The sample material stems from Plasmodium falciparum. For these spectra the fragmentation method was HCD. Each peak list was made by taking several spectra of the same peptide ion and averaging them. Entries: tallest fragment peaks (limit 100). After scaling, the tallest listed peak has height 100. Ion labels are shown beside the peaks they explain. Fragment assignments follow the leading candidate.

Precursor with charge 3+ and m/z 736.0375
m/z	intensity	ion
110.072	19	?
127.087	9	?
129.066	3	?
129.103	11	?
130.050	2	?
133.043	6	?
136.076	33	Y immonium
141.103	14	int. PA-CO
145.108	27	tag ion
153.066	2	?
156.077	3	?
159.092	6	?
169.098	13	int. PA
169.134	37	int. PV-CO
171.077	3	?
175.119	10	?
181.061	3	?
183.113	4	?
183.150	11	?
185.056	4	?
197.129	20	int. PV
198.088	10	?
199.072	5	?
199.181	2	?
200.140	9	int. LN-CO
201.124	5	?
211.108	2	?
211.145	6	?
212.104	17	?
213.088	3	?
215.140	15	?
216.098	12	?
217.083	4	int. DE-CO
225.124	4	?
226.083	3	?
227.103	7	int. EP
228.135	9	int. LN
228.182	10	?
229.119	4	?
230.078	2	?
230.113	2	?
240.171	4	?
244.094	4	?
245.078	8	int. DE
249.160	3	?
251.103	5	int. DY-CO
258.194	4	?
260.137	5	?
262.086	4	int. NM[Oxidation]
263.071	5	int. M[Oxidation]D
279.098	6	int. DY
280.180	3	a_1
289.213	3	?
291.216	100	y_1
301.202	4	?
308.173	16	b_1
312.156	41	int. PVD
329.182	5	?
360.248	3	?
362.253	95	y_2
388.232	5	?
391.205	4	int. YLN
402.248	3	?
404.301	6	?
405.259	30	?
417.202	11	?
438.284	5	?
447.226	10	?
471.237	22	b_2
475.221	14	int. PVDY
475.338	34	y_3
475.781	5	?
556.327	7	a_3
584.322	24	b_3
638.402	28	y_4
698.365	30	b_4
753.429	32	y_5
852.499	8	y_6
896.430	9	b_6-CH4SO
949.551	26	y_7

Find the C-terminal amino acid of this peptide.
It is lysine (K).

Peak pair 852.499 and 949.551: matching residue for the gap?
Observed difference: 97.052. Matching residue: proline (P). Residue mass: 97.053.

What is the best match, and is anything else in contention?
[iTRAQ4plex]-YYLNM[Oxidation]DEPAPVDYIAK[iTRAQ4plex]
Conf.: 99%

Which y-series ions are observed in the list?
y1, y2, y3, y4, y5, y6 and y7.

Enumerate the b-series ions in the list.
b1, b2, b3 and b4.

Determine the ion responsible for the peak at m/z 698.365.
The peak at m/z 698.365 is assigned to b_4, which represents the first 4 residues (YYLN), charge 1+.